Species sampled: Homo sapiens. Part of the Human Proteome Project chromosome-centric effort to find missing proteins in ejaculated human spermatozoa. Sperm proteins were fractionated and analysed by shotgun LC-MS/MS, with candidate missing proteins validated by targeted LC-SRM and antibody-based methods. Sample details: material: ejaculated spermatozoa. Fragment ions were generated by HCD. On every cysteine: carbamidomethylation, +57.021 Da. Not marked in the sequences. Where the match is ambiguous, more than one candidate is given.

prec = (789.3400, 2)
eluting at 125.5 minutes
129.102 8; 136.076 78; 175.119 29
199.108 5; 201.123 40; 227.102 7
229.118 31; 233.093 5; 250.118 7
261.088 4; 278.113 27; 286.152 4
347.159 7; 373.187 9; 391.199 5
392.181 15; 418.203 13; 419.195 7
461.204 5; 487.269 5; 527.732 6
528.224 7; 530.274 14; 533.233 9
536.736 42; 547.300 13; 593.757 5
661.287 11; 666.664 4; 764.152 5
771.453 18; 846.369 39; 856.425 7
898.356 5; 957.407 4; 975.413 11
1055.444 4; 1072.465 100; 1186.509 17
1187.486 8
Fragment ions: 136.08 [imm Y], 175.12 [y1], 199.11 [int PE-28], 201.12 [a2], 227.10 [int PE], 229.12 [b2], 250.12 [int YN-28], 278.11 [int YN], 391.20 [int LYN], 392.18 [b3], 418.20 [y3], 527.73 [y9-18^2+], 528.22 [y9-17^2+], 533.23 [y4], 536.74 [y9^2+], 593.76 [y10^2+], 661.29 [y5], 846.37 [y7], 957.41 [y8-18], 975.41 [y8], 1055.44 [y9-17], 1072.47 [y9], 1186.51 [y10]
Leading candidate: DLYNPEGQQDQDR
Assignment confidence: probable
Competing matches: none close
Modified residues: none; Elemental formula: C64H96N20O27; Monoisotopic mass: 1576.6754 Da; Matched intensity: 80%; From protein: A-kinase anchor protein 4 (AKAP4, Q5JQC9); Precursor neutral mass: 1576.665 Da; Residues the ladder does not order: D1-L2, G7-Q8, Q11-D12